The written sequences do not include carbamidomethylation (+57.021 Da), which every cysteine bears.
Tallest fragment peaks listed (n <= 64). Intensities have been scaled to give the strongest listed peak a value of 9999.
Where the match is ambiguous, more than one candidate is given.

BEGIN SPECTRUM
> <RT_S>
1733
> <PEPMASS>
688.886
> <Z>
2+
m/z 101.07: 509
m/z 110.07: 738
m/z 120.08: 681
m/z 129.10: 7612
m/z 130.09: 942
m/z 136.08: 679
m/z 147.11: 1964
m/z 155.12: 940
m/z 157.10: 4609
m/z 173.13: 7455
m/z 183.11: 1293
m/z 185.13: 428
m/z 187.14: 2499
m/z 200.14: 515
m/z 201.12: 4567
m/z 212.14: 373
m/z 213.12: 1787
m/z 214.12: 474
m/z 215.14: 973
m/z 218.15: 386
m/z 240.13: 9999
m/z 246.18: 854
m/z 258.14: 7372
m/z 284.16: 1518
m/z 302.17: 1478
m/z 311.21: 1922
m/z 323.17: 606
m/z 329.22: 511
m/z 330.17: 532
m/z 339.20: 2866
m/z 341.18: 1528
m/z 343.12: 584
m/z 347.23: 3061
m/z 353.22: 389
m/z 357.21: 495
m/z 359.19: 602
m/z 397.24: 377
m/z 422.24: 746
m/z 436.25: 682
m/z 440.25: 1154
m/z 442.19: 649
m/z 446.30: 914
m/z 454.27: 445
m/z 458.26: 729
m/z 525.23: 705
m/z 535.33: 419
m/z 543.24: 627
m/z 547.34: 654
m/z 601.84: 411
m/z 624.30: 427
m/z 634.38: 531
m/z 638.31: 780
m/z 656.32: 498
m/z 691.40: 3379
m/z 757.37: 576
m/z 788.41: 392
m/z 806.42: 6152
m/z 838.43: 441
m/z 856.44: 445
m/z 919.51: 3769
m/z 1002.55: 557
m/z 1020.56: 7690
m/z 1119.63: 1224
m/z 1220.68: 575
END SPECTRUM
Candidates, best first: {"GVTVTIDGSTVTVK": "very high, 99%"}
Elemental formula: C59H105N15O22; Calculated mass: 1375.7559 Da; Backbone bonds with an ion: 12 of 13; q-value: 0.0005; Species: Coprothermobacter proteolyticus; Residues whose order the peaks leave open: G1-V2
Identified fragments:
- 147.11: y1
- 246.18: y2
- 347.23: y3
- 446.30: y4
- 547.34: y5
- 634.38: y6
- 691.40: y7
- 806.42: y8
- 919.51: y9
- 1020.56: y10
- 1119.63: y11
- 1220.68: y12
- 157.10: b2
- 258.14: b3
- 357.21: b4
- 458.26: b5
- 130.09: y1-17
- 329.22: y3-18
- 788.41: y8-18
- 1002.55: y10-18
- 601.84: y12-18(2+)
- 240.13: b3-18
- 339.20: b4-18
- 440.25: b5-18
- 129.10: a2
- 173.13: internal VT-28
- 183.11: internal VT-18
- 187.14: internal TI-28
- 201.12: internal VT
- 215.14: internal TI
- 284.16: internal TVT-18
- 302.17: internal TVT
- 330.17: internal TID

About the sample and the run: Conditions of this sample: organism: SEM1b microbial consortium (Ruminiclostridium thermocellum, Coprothermobacter proteolyticus, Methanothermobacter thermautotrophicus and others); material: cells from culture; medium: spruce cellulose medium; time: 13 h. The digest was prepared with trypsin. The mass spectrometer used was Q Exactive, with HCD as the fragmentation method.